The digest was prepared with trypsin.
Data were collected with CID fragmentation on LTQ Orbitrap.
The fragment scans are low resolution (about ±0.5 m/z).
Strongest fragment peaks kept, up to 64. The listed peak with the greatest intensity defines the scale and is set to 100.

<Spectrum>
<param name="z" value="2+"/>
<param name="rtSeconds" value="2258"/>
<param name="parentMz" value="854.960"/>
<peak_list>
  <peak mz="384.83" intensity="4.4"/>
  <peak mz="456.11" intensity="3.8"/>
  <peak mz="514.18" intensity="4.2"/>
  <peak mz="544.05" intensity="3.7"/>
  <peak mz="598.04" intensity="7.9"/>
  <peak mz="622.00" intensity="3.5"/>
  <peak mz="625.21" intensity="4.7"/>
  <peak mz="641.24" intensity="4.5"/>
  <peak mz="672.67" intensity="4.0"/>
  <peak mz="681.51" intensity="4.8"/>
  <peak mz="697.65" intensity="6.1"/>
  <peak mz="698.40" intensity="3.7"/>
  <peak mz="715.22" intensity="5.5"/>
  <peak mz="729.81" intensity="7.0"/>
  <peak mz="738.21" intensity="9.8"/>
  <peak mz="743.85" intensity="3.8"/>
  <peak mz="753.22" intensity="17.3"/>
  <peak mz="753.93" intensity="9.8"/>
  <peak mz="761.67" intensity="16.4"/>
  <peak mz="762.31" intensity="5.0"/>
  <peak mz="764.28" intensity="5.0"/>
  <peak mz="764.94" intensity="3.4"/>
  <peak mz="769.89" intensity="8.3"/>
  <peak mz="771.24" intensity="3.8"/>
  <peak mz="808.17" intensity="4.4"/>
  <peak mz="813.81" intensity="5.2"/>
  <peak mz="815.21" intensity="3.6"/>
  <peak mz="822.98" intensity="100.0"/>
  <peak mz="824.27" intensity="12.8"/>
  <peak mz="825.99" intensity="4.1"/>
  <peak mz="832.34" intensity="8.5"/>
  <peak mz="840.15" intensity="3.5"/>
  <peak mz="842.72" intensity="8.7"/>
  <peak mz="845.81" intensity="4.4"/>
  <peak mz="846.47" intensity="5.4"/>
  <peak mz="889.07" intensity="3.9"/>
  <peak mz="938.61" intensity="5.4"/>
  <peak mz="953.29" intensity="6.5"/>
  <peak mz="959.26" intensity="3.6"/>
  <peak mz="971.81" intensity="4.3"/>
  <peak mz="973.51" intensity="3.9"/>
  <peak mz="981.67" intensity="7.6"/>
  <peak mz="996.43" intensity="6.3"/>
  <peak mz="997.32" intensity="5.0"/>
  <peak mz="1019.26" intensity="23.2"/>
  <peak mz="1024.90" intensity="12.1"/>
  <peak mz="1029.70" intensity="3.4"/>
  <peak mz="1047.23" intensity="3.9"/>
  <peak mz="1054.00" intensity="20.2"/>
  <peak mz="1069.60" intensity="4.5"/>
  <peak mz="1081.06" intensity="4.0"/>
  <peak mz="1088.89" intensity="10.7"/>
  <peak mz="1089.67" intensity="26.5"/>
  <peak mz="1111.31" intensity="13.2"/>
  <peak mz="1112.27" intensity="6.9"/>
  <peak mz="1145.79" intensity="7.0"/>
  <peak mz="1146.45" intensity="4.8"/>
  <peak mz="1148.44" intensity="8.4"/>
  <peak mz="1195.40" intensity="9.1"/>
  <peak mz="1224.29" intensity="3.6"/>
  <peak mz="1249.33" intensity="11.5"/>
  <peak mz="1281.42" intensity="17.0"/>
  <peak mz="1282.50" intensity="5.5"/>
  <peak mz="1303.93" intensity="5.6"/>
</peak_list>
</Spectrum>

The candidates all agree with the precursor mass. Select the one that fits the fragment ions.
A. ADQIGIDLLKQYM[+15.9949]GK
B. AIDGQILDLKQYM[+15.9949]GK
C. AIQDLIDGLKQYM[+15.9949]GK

Option A: ADQIGIDLLKQYM[+15.9949]GK. The number of matched b and y ions is 13 for A, 8 for B and 9 for C.

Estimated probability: 99%
Fragment matches: 1281.42 y11, 761.67 y13^2+, 1111.31 y9, 1195.40 b11, 598.04 b6, 1112.27 y9 iso1, 996.43 y8, 697.65 y12^2+, 1282.50 y11 iso1, 997.32 y8 iso1, 641.24 y11^2+, 845.81 precursor-18^2+, 808.17 b8-18